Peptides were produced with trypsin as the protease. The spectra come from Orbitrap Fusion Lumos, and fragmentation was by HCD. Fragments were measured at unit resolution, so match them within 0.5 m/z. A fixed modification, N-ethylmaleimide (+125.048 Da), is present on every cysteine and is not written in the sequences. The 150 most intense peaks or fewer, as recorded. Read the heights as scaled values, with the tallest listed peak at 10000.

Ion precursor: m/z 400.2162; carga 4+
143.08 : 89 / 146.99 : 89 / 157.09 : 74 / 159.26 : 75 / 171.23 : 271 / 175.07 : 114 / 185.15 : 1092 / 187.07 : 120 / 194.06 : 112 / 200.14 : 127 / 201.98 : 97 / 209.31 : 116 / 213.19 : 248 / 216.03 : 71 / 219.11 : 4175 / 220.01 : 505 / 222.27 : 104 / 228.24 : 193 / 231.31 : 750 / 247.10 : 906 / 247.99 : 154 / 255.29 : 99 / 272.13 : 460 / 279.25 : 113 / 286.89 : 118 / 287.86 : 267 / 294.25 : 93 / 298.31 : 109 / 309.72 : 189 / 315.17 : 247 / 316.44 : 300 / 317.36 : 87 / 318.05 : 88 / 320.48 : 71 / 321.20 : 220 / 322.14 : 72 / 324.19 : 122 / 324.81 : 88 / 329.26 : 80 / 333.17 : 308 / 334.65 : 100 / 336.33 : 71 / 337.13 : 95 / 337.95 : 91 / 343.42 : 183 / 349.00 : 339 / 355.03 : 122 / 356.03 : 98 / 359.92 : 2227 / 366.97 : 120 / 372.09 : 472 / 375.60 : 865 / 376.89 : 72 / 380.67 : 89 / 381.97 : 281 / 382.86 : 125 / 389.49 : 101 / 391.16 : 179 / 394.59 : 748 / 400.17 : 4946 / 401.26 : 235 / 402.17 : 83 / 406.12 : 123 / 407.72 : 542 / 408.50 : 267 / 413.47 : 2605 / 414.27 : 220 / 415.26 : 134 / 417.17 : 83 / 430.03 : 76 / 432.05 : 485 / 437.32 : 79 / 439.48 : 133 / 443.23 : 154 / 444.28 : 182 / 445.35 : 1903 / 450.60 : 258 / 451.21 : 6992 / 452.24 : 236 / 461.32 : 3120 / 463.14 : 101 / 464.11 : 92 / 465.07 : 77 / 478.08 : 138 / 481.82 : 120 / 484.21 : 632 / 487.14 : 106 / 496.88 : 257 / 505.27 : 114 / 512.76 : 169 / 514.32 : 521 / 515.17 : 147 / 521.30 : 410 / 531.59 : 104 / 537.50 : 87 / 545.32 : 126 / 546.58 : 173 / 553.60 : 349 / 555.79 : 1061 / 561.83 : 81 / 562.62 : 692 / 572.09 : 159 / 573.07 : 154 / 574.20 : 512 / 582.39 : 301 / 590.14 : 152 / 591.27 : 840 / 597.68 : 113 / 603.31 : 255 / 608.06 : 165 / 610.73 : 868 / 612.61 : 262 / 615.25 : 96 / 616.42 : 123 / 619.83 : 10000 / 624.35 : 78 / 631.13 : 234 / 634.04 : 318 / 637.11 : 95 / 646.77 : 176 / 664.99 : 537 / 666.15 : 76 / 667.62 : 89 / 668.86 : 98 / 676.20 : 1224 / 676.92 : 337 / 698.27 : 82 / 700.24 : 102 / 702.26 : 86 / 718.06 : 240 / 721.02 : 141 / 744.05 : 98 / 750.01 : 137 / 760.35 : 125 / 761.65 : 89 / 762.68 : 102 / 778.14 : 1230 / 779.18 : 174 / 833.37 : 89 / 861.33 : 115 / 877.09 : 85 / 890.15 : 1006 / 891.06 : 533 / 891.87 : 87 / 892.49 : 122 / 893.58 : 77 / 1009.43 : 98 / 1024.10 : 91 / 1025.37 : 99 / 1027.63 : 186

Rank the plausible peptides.
FVIGGPHGDSGLTGRK
Match confidence: confident, 99%

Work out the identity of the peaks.
a2+ at 219.11, b2+ at 247.10, y3+ or b3+ at 359.92, y11+++ at 375.60, y13+++ at 413.47, y9++ or y14-H2O+++ at 445.35, y14+++ at 451.21, y4+ at 461.32, y11++ at 562.62, y5+ at 574.20, y12++ at 591.27, b13-H2O++ or y13-H2O++ at 610.73, y13++ or b13++ at 619.83, y6+ at 631.13, y14++ at 676.20, y7+ at 718.06, y9+ at 890.15, y9+ 13C at 891.06